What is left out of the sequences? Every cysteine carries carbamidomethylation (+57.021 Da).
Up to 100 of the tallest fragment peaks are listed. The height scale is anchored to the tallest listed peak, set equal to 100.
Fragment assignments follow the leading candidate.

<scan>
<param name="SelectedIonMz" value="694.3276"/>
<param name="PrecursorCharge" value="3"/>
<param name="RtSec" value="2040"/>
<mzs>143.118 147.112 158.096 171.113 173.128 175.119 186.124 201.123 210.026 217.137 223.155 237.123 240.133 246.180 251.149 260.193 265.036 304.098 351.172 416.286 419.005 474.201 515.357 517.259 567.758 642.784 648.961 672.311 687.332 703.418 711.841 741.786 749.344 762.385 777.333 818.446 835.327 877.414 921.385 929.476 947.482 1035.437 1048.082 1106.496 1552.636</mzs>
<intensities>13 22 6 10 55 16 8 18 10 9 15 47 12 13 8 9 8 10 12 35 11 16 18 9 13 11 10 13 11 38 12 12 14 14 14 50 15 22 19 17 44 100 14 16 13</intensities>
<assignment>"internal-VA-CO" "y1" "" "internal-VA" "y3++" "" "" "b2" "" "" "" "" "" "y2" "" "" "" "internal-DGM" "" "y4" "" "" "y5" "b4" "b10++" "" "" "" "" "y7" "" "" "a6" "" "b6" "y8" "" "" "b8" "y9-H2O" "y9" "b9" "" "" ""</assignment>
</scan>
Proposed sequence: SICREMSGNVEDGMVAVVK (prob. 0.90)
Mods: only the fixed ones
Mass error: -6.8 ppm
Cleavages seen: 13 of 18
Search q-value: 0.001
Neutral mass: 2079.961 Da
Residues the ladder does not order: S1-I2, C3-R4, E5-M6, S7-G8, G13-M14

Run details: The biological source of the sample is Salmo salar. Digest: trypsin. Tandem mass spectra were obtained on Q Exactive by means of HCD fragmentation.